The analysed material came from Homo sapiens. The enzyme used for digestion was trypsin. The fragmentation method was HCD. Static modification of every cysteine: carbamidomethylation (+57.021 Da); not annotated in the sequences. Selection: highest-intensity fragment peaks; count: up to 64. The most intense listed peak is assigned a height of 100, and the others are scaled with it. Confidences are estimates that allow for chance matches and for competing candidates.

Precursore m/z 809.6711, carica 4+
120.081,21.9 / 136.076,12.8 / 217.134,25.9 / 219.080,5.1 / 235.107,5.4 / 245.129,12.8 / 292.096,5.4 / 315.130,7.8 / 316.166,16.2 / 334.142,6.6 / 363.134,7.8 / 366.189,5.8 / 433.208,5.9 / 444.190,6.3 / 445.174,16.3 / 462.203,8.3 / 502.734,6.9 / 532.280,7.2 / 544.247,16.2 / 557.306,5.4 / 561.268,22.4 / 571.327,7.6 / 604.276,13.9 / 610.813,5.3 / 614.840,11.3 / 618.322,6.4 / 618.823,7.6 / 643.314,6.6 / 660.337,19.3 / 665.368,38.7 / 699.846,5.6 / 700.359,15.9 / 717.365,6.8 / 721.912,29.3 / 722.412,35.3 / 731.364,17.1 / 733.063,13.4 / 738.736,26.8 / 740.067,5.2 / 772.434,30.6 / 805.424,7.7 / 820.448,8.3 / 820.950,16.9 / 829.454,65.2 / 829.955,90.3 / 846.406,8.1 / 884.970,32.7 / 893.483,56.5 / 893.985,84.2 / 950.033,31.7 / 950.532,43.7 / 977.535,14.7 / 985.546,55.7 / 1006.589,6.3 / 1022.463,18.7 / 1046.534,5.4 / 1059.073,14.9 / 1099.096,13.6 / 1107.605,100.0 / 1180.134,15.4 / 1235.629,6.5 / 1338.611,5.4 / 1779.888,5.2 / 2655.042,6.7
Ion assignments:
| m/z | ion |
|---|---|
| 571.33 | y11²⁺ |
| 614.84 | y12²⁺ |
| 665.37 | y13²⁺ |
| 721.91 | y14²⁺ |
| 772.43 | y15²⁺ |
| 829.45 | y16²⁺ |
| 893.48 | y17²⁺ |
| 950.03 | y18²⁺ |
| 985.55 | y19²⁺ |
| 1059.07 | y20²⁺ |
| 1107.61 | y21²⁺ |
| 738.74 | y21³⁺ |
| 315.13 | b3 |
| 462.20 | b4 |
| 561.27 | b5 |
| 660.34 | b6 |
| 1022.46 | b10 |
| 820.45 | y16-H2O²⁺ |
| 884.97 | y17-NH3²⁺ |
| 1099.10 | y21-NH3²⁺ |
| 444.19 | b4-H2O |
| 445.17 | b4-NH3 |
| 643.31 | b6-NH3 |
| 217.13 | internal PF-CO |
| 219.08 | internal AM[Oxidation] |
| 245.13 | internal PF |
| 292.10 | internal M[Oxidation]GS |
| 316.17 | internal PFA |
| 334.14 | internal GEF |
| 363.13 | internal AM[Oxidation]GS |
| 433.21 | internal GEFV |
| 557.31 | internal PFALQ |
| 120.08 | imm. F |
| 722.41 | y14²⁺ M+1 |
| 829.96 | y16²⁺ M+1 |
| 893.99 | y17²⁺ M+1 |
| 950.53 | y18²⁺ M+1 |
Best candidate: QGEFVVAM[Oxidation]GSPFALQNTITSGIVSSAQRPAR, probability 99%
Mods: oxidation on M8
Mass error: +3.0 ppm
Intensity explained: 80%
Source protein: Serine protease HTRA2, mitochondrial (HTRA2, O43464)
Organism: Homo sapiens
Observed mass: 3234.655 Da
Order taken from the database: Q1-E3, A7-S10, G21-R31